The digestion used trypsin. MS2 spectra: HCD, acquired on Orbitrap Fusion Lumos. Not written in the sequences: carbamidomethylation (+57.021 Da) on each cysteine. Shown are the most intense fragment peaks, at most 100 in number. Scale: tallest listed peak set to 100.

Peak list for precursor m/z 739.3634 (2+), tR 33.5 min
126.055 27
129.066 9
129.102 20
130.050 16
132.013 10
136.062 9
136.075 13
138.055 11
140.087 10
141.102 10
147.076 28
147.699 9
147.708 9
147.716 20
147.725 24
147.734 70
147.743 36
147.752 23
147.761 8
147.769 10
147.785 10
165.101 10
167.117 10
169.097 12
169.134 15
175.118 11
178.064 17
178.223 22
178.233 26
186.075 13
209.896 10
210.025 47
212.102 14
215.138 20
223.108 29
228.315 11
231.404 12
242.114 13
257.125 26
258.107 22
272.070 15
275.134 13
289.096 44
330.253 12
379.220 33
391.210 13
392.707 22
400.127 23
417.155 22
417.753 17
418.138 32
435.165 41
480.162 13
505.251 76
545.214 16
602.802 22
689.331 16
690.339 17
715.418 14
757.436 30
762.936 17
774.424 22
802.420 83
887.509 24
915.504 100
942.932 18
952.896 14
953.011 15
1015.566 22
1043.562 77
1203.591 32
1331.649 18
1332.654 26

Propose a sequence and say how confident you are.
RYANPSLLQCQQ
Assignment confidence: 99%
Runners-up: nothing close

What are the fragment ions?
129.07 = y1-H2O | 130.05 = y1-NH3 | 136.08 = imm Y | 147.08 = y1 | 257.13 = y2-H2O | 258.11 = y2-NH3 | 275.13 = y2 | 391.21 = b3 | 392.71 = b7-H2O^2 | 417.16 = y3-H2O | 418.14 = y3-NH3 | 435.17 = y3 | 505.25 = b4 | 545.21 = y4-H2O | 689.33 = b6 | 774.42 = a7 | 802.42 = b7 | 887.51 = a8 | 915.50 = b8 | 1015.57 = a9 | 1043.56 = b9 | 1203.59 = b10 | 1331.65 = b11 | 1332.65 = b11 M+1

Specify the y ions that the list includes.
y1, y2 and y3.

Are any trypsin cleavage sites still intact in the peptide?
Count: 1. Location: after R1.